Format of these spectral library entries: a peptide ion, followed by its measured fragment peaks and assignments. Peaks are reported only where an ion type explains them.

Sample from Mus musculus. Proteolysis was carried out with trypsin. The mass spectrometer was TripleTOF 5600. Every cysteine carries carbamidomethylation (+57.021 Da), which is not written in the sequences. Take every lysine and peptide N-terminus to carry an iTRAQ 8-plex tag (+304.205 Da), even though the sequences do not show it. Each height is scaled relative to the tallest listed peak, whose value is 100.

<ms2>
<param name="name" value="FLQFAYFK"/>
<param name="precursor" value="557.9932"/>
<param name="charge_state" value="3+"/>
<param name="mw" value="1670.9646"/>
<peakList>
<peak mz="136.076" ab="30" ion="Y immonium"/>
<peak mz="242.151" ab="5" ion="int(LQ)"/>
<peak mz="305.212" ab="16" ion="intact tag"/>
<peak mz="424.291" ab="15" ion="a1"/>
<peak mz="451.317" ab="33" ion="y1"/>
<peak mz="452.283" ab="100" ion="b1"/>
<peak mz="537.362" ab="8" ion="a2"/>
<peak mz="565.363" ab="37" ion="b2"/>
<peak mz="598.388" ab="22" ion="y2"/>
<peak mz="665.430" ab="8" ion="a3"/>
<peak mz="693.411" ab="41" ion="b3"/>
<peak mz="761.442" ab="18" ion="y3"/>
<peak mz="832.498" ab="5" ion="y4"/>
<peak mz="840.486" ab="23" ion="b4"/>
<peak mz="911.523" ab="15" ion="b5"/>
</peakList>
</ms2>
ID confidence: confident

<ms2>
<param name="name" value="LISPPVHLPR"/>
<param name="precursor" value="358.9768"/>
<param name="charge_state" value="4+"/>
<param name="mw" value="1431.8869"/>
<peakList>
<peak mz="110.072" ab="45" ion="H immonium"/>
<peak mz="169.133" ab="24" ion="int(PV-CO)"/>
<peak mz="175.118" ab="24" ion="y1"/>
<peak mz="195.114" ab="5" ion="int(PP)"/>
<peak mz="197.128" ab="4" ion="int(PV)"/>
<peak mz="223.155" ab="18" ion="int(HL-CO)"/>
<peak mz="237.135" ab="16" ion="int(VH)"/>
<peak mz="251.149" ab="16" ion="int(HL)"/>
<peak mz="255.144" ab="20" ion="y2-NH3"/>
<peak mz="272.171" ab="43" ion="y2"/>
<peak mz="294.184" ab="4" ion="int(PPV)"/>
<peak mz="305.213" ab="17" ion="intact tag"/>
<peak mz="334.186" ab="25" ion="int(PVH)"/>
<peak mz="385.257" ab="29" ion="y3"/>
<peak mz="390.298" ab="8" ion="a1"/>
<peak mz="418.293" ab="41" ion="b1"/>
<peak mz="431.240" ab="9" ion="int(PPVH)"/>
<peak mz="447.271" ab="6" ion="int(PVHL)"/>
<peak mz="522.316" ab="58" ion="y4"/>
<peak mz="621.389" ab="22" ion="y5"/>
<peak mz="718.433" ab="100" ion="y6"/>
<peak mz="815.491" ab="27" ion="y7"/>
</peakList>
</ms2>
ID confidence: confident

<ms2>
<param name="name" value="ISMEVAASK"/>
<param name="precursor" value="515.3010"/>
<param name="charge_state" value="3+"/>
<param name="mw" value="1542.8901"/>
<peakList>
<peak mz="102.056" ab="15" ion="E immonium"/>
<peak mz="305.212" ab="39" ion="intact tag"/>
<peak mz="418.291" ab="12" ion="b1"/>
<peak mz="451.316" ab="100" ion="y1"/>
<peak mz="618.356" ab="40" ion="b3-H2O"/>
<peak mz="636.376" ab="13" ion="b3"/>
<peak mz="747.404" ab="11" ion="b4-H2O"/>
<peak mz="765.414" ab="48" ion="b4"/>
<peak mz="779.486" ab="9" ion="y5"/>
</peakList>
</ms2>
ID confidence: probable